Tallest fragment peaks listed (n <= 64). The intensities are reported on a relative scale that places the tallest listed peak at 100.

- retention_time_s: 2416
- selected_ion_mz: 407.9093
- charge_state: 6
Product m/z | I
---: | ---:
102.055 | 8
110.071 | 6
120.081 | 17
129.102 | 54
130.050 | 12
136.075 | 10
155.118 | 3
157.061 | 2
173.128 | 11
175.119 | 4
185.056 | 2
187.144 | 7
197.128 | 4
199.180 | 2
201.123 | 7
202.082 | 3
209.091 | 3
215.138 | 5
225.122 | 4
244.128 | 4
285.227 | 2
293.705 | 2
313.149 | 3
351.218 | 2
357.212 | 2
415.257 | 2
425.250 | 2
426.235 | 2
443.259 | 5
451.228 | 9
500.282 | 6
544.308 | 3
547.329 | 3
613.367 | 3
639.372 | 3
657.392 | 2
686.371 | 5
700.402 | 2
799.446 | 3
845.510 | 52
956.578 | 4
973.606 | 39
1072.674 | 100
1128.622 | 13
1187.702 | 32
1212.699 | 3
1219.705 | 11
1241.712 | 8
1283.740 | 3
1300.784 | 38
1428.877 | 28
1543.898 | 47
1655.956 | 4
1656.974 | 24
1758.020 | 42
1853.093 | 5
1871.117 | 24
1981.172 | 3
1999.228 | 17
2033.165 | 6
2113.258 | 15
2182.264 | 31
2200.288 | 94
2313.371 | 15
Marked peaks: {"1072.674": "y9", "2200.288": "y19", "845.510": "y7", "1543.898": "y13", "973.606": "y8", "1300.784": "y11", "1187.702": "y10", "2182.264": "y19-H2O", "1428.877": "y12", "1871.117": "y16", "1999.228": "y17", "2113.258": "y18", "2313.371": "y20", "130.050": "b1", "173.128": "int. LS-CO", "102.055": "a1", "201.123": "int. LS", "215.138": "a2", "443.259": "int. LSNK", "1853.093": "y16-H2O", "175.119": "y1", "956.578": "y8-NH3", "225.122": "b2-H2O", "244.128": "int. DK", "202.082": "int. SN", "357.212": "int. LDK"}
Assignment: (+42.01)-SLSNKLTLDKLDVKGKRVVMR
Est. probability: 0.99
Runners-up: none found
Mods: acetylation on the N-terminus
Calculated mass: 2441.4152 Da
Error: -1.2 ppm
Matched intensity: 68%
Cleavages seen: 13 of 20
Protein match: Phosphoglycerate kinase 1 (PGK1, P00558)
Observed mass: 2441.412 Da
Order not fixed by the main ion series: L6-L8, G15-M20

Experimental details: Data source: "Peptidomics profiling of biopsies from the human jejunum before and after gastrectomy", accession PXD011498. The sample analysed here came from Homo sapiens. Biopsies were homogenised in 6 M guanidine HCl, proteins were precipitated with 80% acetonitrile, and peptides were cleaned by HLB micro-elution SPE, then reduced and alkylated. Nano/normal-flow LC-MS/MS ran on a Q Exactive Plus with data-dependent acquisition; peptides were identified in Peaks. Experimental condition: material: jejunum biopsy tissue; extract: peptides, guanidine HCl homogenate, acetonitrile precipitation, HLB solid phase extraction, reduced and alkylated. Which protease was used? None; the peptides were measured undigested.